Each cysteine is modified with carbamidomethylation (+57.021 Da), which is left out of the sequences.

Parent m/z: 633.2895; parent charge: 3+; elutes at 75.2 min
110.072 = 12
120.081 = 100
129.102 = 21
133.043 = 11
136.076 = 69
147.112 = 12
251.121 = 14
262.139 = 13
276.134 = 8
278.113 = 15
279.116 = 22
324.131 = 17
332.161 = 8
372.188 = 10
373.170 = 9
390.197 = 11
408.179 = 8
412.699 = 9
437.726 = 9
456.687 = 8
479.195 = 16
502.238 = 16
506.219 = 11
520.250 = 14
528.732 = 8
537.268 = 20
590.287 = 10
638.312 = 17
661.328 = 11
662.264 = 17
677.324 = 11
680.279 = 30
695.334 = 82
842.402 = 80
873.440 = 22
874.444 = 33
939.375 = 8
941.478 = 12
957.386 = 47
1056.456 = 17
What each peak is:
147.112  y1
262.139  y2
390.197  y3
537.268  y4
638.312  y5
695.334  y6
842.402  y7
941.478  y8
324.131  b3
520.250  b5
680.279  b6
957.386  b8
479.195  b8++
1056.456  b9
528.732  b9++
129.102  y1-H2O
372.188  y3-H2O
373.170  y3-NH3
677.324  y6-H2O
412.699  y7-H2O++
502.238  b5-H2O
662.264  b6-H2O
939.375  b8-H2O
276.134  FQ internal
278.113  YN internal
110.072  imm. H
120.081  imm. F
133.043  imm. C(cam)
136.076  imm. Y
Best hit: EGHPVCYNVFGTFQDK, probability 99%
Modifications: only the fixed ones
Mass error: +0.1 ppm
Share of listed intensity explained: 82%
Bonds covered: 11 of 15
Organism: Marchantia polymorpha
Stretches of unproven order: E1-H3, P4-V5, Y7-N8

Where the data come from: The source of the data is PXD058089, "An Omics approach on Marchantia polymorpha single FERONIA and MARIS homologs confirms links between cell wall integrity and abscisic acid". The sample material stems from Marchantia polymorpha. Experimental condition: run type: fraction series; material: thallus with rhizoids; pooled conditions: Tak-1, Tak-2, Mpfer-1, Mpmri-1; extract: strong cation exchange fractionation; fraction: SCX fraction 8. The digestion used trypsin. The fragmentation method was HCD, and the measurements were made on Q Exactive Plus.